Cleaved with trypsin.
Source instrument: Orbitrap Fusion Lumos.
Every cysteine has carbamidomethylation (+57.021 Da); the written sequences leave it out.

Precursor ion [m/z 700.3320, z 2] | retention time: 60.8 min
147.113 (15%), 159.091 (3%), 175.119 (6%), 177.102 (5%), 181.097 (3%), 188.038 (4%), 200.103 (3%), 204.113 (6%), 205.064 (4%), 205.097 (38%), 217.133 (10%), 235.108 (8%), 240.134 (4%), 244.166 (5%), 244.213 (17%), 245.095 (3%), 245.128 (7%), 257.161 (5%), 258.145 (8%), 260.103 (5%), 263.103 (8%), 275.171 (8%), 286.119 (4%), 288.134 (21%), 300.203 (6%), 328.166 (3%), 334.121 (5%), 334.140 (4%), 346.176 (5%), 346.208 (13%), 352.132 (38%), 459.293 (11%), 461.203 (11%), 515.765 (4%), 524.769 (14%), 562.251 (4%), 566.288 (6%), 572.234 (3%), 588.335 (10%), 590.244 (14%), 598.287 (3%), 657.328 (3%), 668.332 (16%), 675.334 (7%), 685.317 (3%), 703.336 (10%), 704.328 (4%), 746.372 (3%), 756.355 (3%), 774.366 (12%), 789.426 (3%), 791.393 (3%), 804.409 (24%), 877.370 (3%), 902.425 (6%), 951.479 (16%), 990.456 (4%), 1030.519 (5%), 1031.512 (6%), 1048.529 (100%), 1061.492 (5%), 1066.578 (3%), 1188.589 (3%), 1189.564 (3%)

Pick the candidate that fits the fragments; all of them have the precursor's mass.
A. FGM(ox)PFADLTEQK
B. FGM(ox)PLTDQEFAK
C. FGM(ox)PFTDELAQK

C fits best. Match counts for b and y ions: 9 for A, 7 for B and 12 for C.

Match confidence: firm, 99%
What each peak is:
147.11: y1 +K
275.17: y2 +Q
346.21: y3 +A
459.29: y4 +L
588.34: y5 +E
804.41: y7 +TD
951.48: y8 +F
1048.53: y9 +P
524.77: y9^2+
598.29: y10^2+ +M(ox)
205.10: b2 +FG
352.13: b3 +M(ox)
257.16: y2-18
258.15: y2-17
1030.52: y9-18
1031.51: y9-17
515.77: y9-18^2+
566.29: y10-64^2+
1188.59: y11-64
288.13: b3-64
334.12: b3-18
877.37: b8-64
990.46: b9-64
1061.49: b10-64
177.10: a2
668.33: prec-64^2+
200.10: int AQ
205.06: int GM(ox)
217.13: int PF-28
245.10: int M(ox)P
245.13: int PF
328.17: int PFT-18
346.18: int PFT
461.20: int PFTD
590.24: int PFTDE